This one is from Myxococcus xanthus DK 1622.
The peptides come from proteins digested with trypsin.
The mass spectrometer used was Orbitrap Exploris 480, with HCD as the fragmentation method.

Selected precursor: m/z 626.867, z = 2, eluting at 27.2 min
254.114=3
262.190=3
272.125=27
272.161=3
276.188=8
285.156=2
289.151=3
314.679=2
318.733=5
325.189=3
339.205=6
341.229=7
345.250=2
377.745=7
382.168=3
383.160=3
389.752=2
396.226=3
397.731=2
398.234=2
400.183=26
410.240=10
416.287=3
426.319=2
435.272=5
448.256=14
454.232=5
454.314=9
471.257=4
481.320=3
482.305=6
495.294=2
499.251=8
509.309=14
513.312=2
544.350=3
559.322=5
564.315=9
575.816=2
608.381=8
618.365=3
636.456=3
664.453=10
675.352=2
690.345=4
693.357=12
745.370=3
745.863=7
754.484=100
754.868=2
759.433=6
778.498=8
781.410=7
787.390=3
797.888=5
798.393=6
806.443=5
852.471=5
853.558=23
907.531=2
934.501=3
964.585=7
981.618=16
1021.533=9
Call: DGVQVPLQAVVK, very strong
Mods: none | Formula: C56H97N15O17 | Calculated mass: 1251.7187 Da | Intensity explained: 56% | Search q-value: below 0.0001 | From protein: Uncharacterized protein (MXAN_0816, Q1DE44) | Residues: 106-117 | Residues the ladder does not order: D1-V3, P6-L7, V10-K12
Peaks accounted for: b3-H2O = 254.114, b3 = 272.125, int GVQ = 285.156, int QVP = 325.189, int PLQ = 339.205, y3 = 345.250, y7++ = 377.745, b4-NH3 = 383.160, b4 = 400.183, int PLQA = 410.240, y4 = 416.287, a5 = 471.257, b5 = 499.251, int PLQAV = 509.309, y5 = 544.350, int PLQAVV = 608.381, y7 = 754.484, y8 = 853.558, y9-NH3 = 964.585, y9 = 981.618
Probably co-isolated: AIRIPLNESQDDKSQIEEFIR, charge 4, m/z 626.08; its peaks: b3 = 341.229, y3 = 435.272, b4 = 454.314, y4 = 564.315, b6 = 664.453, y5 = 693.357, b7 = 778.498, y6 = 806.443, y7 = 934.501, y8 = 1021.533